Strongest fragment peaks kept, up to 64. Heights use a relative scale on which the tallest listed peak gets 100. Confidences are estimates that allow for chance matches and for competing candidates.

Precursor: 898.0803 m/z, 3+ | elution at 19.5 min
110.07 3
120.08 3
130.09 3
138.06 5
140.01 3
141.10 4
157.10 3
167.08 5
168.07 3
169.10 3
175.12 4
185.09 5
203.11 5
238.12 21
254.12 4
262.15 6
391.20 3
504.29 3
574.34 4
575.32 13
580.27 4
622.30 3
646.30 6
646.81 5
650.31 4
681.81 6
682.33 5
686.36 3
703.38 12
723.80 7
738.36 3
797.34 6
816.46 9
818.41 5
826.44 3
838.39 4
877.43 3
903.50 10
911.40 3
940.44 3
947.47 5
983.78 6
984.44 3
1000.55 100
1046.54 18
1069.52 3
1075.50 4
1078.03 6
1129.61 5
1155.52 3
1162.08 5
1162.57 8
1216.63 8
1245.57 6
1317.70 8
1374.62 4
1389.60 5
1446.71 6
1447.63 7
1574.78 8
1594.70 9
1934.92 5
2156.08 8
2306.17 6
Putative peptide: TTS[Phospho]PATDAGHVQETSEPSLQALESR
Probability correct: 0.85
Also possible: TT[Phospho]SPATDAGHVQETSEPSLQALESR (prob. 0.05)
The site of the modification is ambiguous.
Mods: phosphorylation on S3 | Chemical formula: C107H175N32O47P | Calculated mass: 2691.2025 Da | Bonds covered: 17 of 24 | Protein match: Aminoacyl tRNA synthase complex-interacting multifunctional protein 2 (Aimp2, Q8R010) | Residues: 34-58 | Protein's organism: Mus musculus | Precursor neutral mass: 2691.219 Da
Interpreted peaks (first sequence): 110.07: imm. H; 175.12: y_1+; 185.09: b_2-H2O+; 203.11: b_2+; 262.15: y_2+; 391.20: y_3+; 504.29: y_4+; 575.32: y_5+; 686.36: y_6-NH3+; 703.38: y_6+; 816.46: y_7+; 903.50: y_8+; 1000.55: y_9+; 1069.52: y_20-NH3++; 1078.03: y_20++; 1129.61: y_10+; 1162.08: y_22++; 1216.63: y_11+; 1245.57: y_23++; 1317.70: y_12+; 1446.71: y_13+; 1574.78: y_14+; 1594.70: b_16-H3PO4+

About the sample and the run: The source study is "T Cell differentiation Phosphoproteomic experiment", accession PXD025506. Material from Mus musculus was analysed. Peptides were generated by digestion with trypsin. Run on Q Exactive HF.